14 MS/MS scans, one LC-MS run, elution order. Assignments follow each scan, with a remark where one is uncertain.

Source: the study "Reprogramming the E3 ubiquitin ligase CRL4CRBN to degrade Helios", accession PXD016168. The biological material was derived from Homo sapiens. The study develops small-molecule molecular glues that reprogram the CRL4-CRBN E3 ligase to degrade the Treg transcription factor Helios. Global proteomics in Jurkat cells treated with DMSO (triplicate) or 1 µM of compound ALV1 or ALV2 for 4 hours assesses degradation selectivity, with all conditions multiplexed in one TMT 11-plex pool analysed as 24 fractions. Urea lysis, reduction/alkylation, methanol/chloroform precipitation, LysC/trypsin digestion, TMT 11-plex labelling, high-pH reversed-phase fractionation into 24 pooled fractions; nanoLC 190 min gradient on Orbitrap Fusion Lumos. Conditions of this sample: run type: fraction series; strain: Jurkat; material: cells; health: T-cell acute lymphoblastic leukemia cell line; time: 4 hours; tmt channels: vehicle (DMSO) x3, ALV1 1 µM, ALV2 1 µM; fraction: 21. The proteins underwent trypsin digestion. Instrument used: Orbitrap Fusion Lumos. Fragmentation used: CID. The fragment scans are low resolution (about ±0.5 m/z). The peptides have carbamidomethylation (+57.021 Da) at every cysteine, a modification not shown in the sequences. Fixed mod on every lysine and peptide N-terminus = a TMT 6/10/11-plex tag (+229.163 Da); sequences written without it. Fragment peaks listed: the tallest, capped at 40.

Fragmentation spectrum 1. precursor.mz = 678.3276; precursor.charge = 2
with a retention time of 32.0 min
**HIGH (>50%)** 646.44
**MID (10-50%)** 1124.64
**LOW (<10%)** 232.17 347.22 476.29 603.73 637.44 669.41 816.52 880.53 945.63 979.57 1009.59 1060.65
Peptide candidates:
1) M(ox)VQFEEN(deam)GR (confidence 0.99)
Bonds covered: 3 of 8; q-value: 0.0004; Observed mass: 1354.641 Da
Marked peaks: 232.17 y2 | 347.22 y3 | 979.57 y8 | 1009.59 b6 | 1124.64 b7

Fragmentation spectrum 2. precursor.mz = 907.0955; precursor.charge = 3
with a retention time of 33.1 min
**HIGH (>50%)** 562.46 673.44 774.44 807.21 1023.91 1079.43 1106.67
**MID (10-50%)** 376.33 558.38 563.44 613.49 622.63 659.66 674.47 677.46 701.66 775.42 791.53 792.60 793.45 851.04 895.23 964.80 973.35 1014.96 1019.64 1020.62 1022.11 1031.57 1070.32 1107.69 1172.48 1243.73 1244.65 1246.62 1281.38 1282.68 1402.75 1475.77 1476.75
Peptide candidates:
1) DNVDTPCSQASAHSDLN(deam)DGEK (confidence 0.45)
2) DNVDTPCSQASAHSDLNDGEK at M+1 (confidence 0.35)
3) DNVDTPCSQ(deam)ASAHSDLNDGEK (confidence 0.10)
A deamidated peptide is hard to tell from a heavier isotope of the unmodified one.
Observed mass: 2718.265 Da
Marked peaks under the best match: 376.33 y1 | 558.38 b3 | 562.46 y3 | 563.44 y3 13C | 659.66 b10++ | 673.44 b4 | 674.47 b4 13C | 677.46 y4 | 774.44 b5 | 807.21 b13++ | 964.80 b16++ | 973.35 y16++ | 1020.62 y7 | 1022.11 b17++ | 1023.91 y17++ | 1031.57 b7 | 1079.43 b18++ | 1172.48 b20++ | 1244.65 y9 | 1246.62 b9 | 1402.75 y11 | 1475.77 b12

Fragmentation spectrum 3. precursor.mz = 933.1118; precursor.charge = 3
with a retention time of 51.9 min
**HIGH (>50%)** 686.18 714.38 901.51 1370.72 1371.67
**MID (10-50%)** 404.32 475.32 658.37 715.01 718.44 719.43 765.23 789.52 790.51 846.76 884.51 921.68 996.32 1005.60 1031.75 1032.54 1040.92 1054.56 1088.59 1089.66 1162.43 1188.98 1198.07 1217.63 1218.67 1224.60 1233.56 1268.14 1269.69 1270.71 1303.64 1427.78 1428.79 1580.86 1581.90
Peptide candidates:
1) NEGQLN(-nh3)GETNTPIEGNQAGDAAASAR (confidence 0.30)
2) NEGQLNGETN(-nh3)TPIEGNQAGDAAASAR (confidence 0.05)
The site of the modification is ambiguous.
Observed mass: 2796.314 Da
Marked peaks under the best match: 404.32 y4 | 475.32 y5 | 658.37 b4 | 686.18 b11++ | 714.38 y15++ | 718.44 y8 | 719.43 y8 13C | 765.23 y16++ | 789.52 y9 | 790.51 y9 13C | 846.76 b14-H2O++ | 996.32 b17-H2O++ | 1031.75 b18-H2O++ or y11 | 1040.92 b18++ | 1054.56 b8 | 1088.59 y12 | 1089.66 y12 13C | 1162.43 b21++ | 1217.63 y13 | 1218.67 y13 13C | 1233.56 b23++ | 1269.69 b10 | 1370.72 b11 | 1371.67 b11 13C | 1427.78 y15 | 1428.79 y15 13C | 1580.86 b13 | 1581.90 b13 13C

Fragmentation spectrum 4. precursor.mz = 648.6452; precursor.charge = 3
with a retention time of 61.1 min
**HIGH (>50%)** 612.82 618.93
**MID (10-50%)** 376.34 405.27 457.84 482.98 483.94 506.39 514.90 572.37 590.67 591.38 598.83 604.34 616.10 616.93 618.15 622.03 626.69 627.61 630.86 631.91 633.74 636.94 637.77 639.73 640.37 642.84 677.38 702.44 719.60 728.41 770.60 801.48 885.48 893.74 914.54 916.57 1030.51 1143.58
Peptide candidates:
1) ADATNVN(deam)NWHWTER (confidence 0.85)
2) ADATNVNN(deam)WHWTER (confidence 0.15)
The site of the modification is ambiguous.
Bonds covered: 8 of 13; Observed mass: 1942.914 Da
Marked peaks under the best match: 405.27 y3 | 457.84 y6++ | 514.90 y7++ | 572.37 y8++ | 591.38 y4 | 622.03 y9++ | 642.84 prec-H2O+++ | 677.38 b10++ | 702.44 b5 | 728.41 y5 | 770.60 b11++ | 801.48 b6 | 885.48 b13++ | 914.54 y6 | 916.57 b7 | 1030.51 b8 | 1143.58 y8

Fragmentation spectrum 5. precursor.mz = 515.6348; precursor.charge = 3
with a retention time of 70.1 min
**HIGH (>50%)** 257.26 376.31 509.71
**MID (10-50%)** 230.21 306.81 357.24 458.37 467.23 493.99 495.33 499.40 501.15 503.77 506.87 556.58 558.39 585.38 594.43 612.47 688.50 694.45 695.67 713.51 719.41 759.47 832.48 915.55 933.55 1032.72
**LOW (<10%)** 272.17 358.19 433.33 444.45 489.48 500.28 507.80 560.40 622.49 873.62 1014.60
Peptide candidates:
1) SIQ(deam)CLTVHK (confidence 0.98)
Bonds covered: 7 of 8; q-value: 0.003; Observed mass: 1543.883 Da
Marked peaks: 257.26 y2++ | 306.81 y3++ | 357.24 y4++ | 376.31 y1 | 458.37 b6-H2O++ | 467.23 b6++ | 493.99 y6++ | 495.33 y2-H2O | 509.71 prec-H2O+++ | 558.39 y7++ | 585.38 b8++ | 594.43 y3-H2O | 612.47 y3 | 713.51 y4 | 719.41 b4 | 832.48 b5 | 915.55 b6-H2O | 933.55 b6 | 1014.60 b7-H2O | 1032.72 b7

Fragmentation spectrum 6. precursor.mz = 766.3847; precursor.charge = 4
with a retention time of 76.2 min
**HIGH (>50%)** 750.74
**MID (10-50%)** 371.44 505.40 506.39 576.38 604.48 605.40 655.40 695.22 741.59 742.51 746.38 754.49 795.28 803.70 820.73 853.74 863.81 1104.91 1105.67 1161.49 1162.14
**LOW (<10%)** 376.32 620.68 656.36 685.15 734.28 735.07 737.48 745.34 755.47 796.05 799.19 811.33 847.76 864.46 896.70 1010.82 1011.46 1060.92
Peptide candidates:
1) YM(ox)DVPENNQHGYEAGSVALHVEK at M+1 (confidence 0.95)
Bonds covered: 11 of 22; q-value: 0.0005; Observed mass: 3061.510 Da (M+1 peak)
Marked peaks: 371.44 y4++ | 376.32 y1 | 505.40 y2 | 506.39 y2 13C | 576.38 y14+++ | 604.48 y3 | 605.40 y3 13C | 620.68 y10++ | 655.40 b3 | 656.36 b3 13C | 685.15 y11++ | 737.48 b10++ | 741.59 y4 | 754.49 b4 | 755.47 b4 13C | 795.28 y13++ | 863.81 y14++ | 1104.91 b18++ | 1161.49 b19++

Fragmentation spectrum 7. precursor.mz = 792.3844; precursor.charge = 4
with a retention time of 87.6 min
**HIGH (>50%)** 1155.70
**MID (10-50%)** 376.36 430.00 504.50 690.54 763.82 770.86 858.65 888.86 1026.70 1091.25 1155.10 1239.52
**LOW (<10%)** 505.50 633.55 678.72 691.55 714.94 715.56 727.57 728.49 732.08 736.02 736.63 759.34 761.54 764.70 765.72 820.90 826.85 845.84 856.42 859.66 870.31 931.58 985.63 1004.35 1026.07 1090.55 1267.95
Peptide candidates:
1) GQDVVQEWQETS(ph)PTREEPAGEQK (confidence 0.90)
Bonds covered: 12 of 22; Observed mass: 3165.508 Da
Marked peaks: 376.36 y1 | 430.00 y6++ | 504.50 y2 | 505.50 y2 13C | 633.55 y3 | 690.54 y4 | 691.55 y4 13C | 728.49 b5 | 736.02 y11++ | 761.54 y5 | 858.65 y6 | 859.66 y6 13C | 870.31 y13++ | 985.63 b7 | 1026.07 b15++ | 1090.55 b16++ | 1155.10 b17++ | 1239.52 b19++ | 1267.95 b20++

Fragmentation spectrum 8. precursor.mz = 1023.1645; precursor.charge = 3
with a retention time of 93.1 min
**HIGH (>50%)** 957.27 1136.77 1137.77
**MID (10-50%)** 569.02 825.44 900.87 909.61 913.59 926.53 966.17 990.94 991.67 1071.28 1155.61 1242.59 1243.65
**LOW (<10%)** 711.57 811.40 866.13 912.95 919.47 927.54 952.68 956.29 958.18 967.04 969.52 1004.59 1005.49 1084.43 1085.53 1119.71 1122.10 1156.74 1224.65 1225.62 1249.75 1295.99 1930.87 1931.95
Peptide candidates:
1) GHEEEGTDASPSSCGSLPITNSFTK at M+1 (confidence 0.99)
Bonds covered: 12 of 24; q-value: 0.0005; Observed mass: 3066.472 Da (M+1 peak)
Marked peaks: 569.02 y8++ | 711.57 y4 | 811.40 b5 | 825.44 y5 | 866.13 b15++ | 900.87 b16-H2O++ or b16-NH3++ | 909.61 b16++ or y6-NH3 | 912.95 y15++ | 926.53 y6 | 927.54 y6 13C | 956.29 y16++ | 966.17 b17++ | 969.52 b7 | 1005.49 b18-H2O++ | 1071.28 b19++ | 1084.43 b8 | 1085.53 b8 13C | 1136.77 y8 | 1137.77 y8 13C | 1155.61 b9 | 1156.74 b9 13C | 1224.65 b10-H2O | 1225.62 b10-H2O 13C | 1242.59 b10 | 1243.65 b10 13C | 1249.75 y9 | 1295.99 b23++ | 1930.87 b17

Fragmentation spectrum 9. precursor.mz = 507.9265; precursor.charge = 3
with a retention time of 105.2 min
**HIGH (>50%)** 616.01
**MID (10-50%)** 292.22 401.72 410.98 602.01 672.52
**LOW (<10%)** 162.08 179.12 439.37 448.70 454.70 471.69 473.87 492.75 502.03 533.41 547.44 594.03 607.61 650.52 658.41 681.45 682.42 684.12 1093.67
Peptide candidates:
1) VRPGFCFHLC (confidence 0.75)
Observed mass: 1520.758 Da
Marked peaks: 179.12 y1 | 292.22 y2 | 410.98 b8+++ | 448.70 b9+++ | 547.44 b7++ | 616.01 b8++ | 672.52 b9++ | 1093.67 b7

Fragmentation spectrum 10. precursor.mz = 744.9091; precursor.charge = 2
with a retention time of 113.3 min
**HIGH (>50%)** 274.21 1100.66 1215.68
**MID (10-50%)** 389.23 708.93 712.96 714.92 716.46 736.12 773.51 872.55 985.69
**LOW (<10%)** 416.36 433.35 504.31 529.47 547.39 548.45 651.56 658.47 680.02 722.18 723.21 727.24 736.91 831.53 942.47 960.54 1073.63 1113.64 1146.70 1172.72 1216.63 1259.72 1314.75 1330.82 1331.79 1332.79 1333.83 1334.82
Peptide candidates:
1) SVIEDVIN(deam)DVR (confidence 0.99)
Bonds covered: 10 of 10; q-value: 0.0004; Observed mass: 1487.804 Da
Marked peaks: 274.21 y2 | 389.23 y3 | 416.36 b2 | 504.31 y4 | 529.47 b3 | 658.47 b4 | 716.46 y6 | 736.12 prec-H2O++ | 773.51 b5 | 831.53 y7 | 872.55 b6 | 942.47 y8-H2O | 960.54 y8 | 985.69 b7 | 1073.63 y9 | 1100.66 b8 | 1172.72 y10 | 1215.68 b9 | 1216.63 b9 13C | 1314.75 b10

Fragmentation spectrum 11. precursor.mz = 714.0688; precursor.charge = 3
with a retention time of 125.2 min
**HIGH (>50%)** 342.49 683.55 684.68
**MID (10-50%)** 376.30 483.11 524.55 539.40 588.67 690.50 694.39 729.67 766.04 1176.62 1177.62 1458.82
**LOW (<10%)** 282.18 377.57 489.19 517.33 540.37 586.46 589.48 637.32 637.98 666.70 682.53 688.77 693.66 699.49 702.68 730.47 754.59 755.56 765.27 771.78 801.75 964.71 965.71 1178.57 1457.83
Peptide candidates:
1) SSIAGSEDAEPLAPPIK (confidence 0.99)
Bonds covered: 8 of 16; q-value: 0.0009; Observed mass: 2139.185 Da
Marked peaks: 342.49 y4++ | 376.30 y1 | 483.11 y7++ | 517.33 b3 | 524.55 b9++ | 586.46 y3 | 637.32 b11++ | 683.55 y4 | 729.67 b13++ | 754.59 y5 | 964.71 y7 | 1176.62 b10 | 1457.83 b13

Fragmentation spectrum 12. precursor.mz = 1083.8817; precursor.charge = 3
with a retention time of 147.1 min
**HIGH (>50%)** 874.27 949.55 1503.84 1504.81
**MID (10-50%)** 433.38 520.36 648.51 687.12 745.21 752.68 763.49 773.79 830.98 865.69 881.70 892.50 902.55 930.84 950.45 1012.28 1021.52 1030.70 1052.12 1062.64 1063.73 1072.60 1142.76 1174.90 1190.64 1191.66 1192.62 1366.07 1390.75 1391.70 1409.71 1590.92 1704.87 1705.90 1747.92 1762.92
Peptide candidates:
1) IQSETNQCSLISNGPSLELGEN(deam)GASGK (confidence 0.98)
Bonds covered: 15 of 26; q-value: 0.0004; Observed mass: 3248.623 Da
Marked peaks: 433.38 y2 | 520.36 y3 | 648.51 y5 | 745.21 y13++ | 752.68 b11++ | 763.49 y6 | 773.79 y14++ | 874.27 y16++ | 881.70 b14++ | 892.50 y7 | 902.55 b6 | 930.84 y17++ | 949.55 y8 | 950.45 y8 13C | 1030.70 b7 or y19++ | 1062.64 y9 | 1063.73 y9 13C | 1174.90 y21++ | 1190.64 b8 | 1191.66 y10 | 1192.62 y10 13C | 1366.07 b24++ | 1390.75 b10 | 1503.84 b11 | 1504.81 b11 13C | 1590.92 b12 | 1704.87 b13

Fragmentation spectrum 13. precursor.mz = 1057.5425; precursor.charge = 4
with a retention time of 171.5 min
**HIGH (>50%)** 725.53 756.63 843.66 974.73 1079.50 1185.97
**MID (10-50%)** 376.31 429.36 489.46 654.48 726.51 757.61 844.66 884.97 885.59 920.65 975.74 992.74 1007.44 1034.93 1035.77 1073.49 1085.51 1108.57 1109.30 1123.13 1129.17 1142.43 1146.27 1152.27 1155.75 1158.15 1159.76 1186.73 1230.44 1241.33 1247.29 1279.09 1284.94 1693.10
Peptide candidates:
1) AQPGAAPGIYQQSAEASSSQGTAANSQSYTIMSPAVLK at M+1 (confidence 0.80)
Observed mass: 4226.141 Da (M+1 peak)
Marked peaks: 376.31 y1 | 429.36 b2 | 489.46 y2 | 654.48 b5 | 725.53 b6 | 726.51 b6 13C | 756.63 y5 | 757.61 y5 13C | 843.66 y6 | 844.66 y6 13C | 885.59 b16++ | 974.73 y7 | 975.74 y7 13C | 992.74 b9 | 1034.93 y18++ | 1108.57 b21++ | 1142.43 y20++ | 1155.75 b10 | 1185.97 y21++ | 1230.44 b24++

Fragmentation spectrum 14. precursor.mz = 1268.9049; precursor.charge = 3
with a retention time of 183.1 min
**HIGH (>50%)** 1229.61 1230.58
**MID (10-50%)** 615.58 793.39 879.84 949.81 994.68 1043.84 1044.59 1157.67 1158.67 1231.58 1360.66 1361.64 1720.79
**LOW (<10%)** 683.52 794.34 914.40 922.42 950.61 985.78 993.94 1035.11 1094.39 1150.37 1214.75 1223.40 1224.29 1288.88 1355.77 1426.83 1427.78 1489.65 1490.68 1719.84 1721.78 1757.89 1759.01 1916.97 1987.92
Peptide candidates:
1) LGLGIDEDDPTADDTSAAVTEEMPPLEGDDDTS(fo)R (confidence 0.20)
2) LGLGIDEDDPTADDTSAAVTEEMPPLEGDDDT(fo)SR (confidence 0.15)
The site of the modification is ambiguous.
Observed mass: 3803.693 Da
Marked peaks under the best match: 615.58 y11++ | 683.52 b5 | 793.39 y7 | 794.34 y7 13C | 922.42 y8 | 949.81 b17-H2O++ | 993.94 b18++ | 1043.84 b19++ | 1094.39 b20++ | 1157.67 b9 | 1223.40 b22++ | 1229.61 y11 | 1230.58 y11 13C | 1288.88 b23++ | 1355.77 b11 | 1360.66 y12 | 1361.64 y12 13C | 1426.83 b12 | 1427.78 b12 13C | 1489.65 y13 | 1490.68 y13 13C | 1719.84 y15 | 1757.89 b15